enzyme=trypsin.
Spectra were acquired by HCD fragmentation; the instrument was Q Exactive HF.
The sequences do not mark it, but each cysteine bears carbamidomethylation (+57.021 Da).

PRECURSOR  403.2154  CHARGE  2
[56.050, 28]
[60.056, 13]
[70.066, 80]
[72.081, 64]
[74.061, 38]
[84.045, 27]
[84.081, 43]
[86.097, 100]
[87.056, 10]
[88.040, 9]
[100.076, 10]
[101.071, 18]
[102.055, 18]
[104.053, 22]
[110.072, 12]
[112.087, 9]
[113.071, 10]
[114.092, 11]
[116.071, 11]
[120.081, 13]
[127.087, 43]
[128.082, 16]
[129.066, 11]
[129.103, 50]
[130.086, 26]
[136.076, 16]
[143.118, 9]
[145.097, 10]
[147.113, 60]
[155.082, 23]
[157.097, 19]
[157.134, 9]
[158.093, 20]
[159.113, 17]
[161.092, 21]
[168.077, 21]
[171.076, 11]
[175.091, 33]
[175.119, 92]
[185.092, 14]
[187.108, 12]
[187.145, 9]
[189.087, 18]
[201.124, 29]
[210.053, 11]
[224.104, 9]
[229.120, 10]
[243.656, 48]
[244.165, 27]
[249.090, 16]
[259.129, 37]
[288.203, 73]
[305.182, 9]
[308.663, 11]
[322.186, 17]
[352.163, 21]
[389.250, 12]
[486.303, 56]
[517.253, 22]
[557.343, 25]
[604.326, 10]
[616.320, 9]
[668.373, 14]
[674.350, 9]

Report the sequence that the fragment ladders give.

For precursor m/z 403.2154 and charge 2+: neutral mass 804.416 Da.

Take water plus a proton (19.018) as the start and read the y series from the C-terminus:
y1 175.119: +156.101 = R
y2 288.203: +113.084 = L/I
y3 389.250: +101.047 = T
y4 486.303: +97.053 = P
y5 557.343: +71.040 = A
Between the last y ion and the whole peptide (MH+): 248.08 = a gap that may be M(+15.99) + T (this step gives no order)

What the steps support is <gap 248.08>APTLR; they leave the rest open. L = Leu or Ile.

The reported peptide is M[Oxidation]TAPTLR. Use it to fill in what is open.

248.08 = M[Oxidation]T (calculated 248.083)
Calculated mass 804.416 Da; observed 804.416 Da.

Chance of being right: 98%
Fragment ions: 175.119 (y1) | 288.203 (y2) | 389.250 (y3) | 486.303 (y4) | 243.656 (y4²⁺) | 557.343 (y5) | 249.090 (b2) | 158.093 (y1-NH3) | 185.092 (b2-CH4SO) | 70.066 (imm(P)) | 74.061 (imm(T)) | 86.097 (imm(L/I)) | 104.053 (imm(M)) | 112.087 (imm(R-NH3))